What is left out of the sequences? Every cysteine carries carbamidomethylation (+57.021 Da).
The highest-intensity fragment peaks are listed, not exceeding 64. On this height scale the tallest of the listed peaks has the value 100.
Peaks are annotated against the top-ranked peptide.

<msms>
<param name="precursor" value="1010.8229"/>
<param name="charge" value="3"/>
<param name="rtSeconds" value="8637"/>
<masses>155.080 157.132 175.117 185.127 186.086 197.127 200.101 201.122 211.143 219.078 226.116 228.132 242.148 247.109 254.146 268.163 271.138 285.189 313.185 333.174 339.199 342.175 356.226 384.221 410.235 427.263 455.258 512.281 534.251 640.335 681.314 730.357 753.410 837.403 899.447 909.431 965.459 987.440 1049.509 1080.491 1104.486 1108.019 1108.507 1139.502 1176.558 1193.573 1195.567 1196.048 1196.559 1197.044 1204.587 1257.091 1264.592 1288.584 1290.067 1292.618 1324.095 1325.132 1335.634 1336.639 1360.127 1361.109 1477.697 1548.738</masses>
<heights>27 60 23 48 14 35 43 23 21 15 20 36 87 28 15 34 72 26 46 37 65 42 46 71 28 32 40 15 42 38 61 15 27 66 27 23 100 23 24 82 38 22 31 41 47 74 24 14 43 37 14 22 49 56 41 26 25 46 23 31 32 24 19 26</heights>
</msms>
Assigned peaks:
333.174 → y3 +GEK
534.251 → y5 +SN
681.314 → y6 +F
837.403 → y8 +GV
965.459 → y10 +GA
1080.491 → y11 +D
1193.573 → y12 +I
1264.592 → y13 +A
1335.634 → y14 +A
1139.502 → y24 2+
1196.048 → y25 2+ +I
1288.584 → y27 2+ +GQ
1324.095 → y28 2+ +A
185.127 → b2 +AL
242.148 → b3 +G
313.185 → b4 +A
384.221 → b5 +A
455.258 → b6 +A
512.281 → b7 +G
640.335 → b8 +Q
753.410 → b9 +I
1477.697 → b17
1548.738 → b18 +A
157.132 → a2
285.189 → a4
356.226 → a5
427.263 → a6
186.086 → int. GQ
200.101 → int. GAA
219.078 → int. AM[Oxidation]
228.132 → int. AGV
271.138 → int. GAAA
1336.639 → y14 iso1
Candidate: ALGAAAGQIASDLASGTAM[Oxidation]AAIDGAGVFSNGEK with a sodium ion in place of a proton (+21.982 Da) (unlocalised)
Confidence in the match: fairly high, 90%

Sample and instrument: Protein digestion was performed with trypsin. MS instrument: Q Exactive.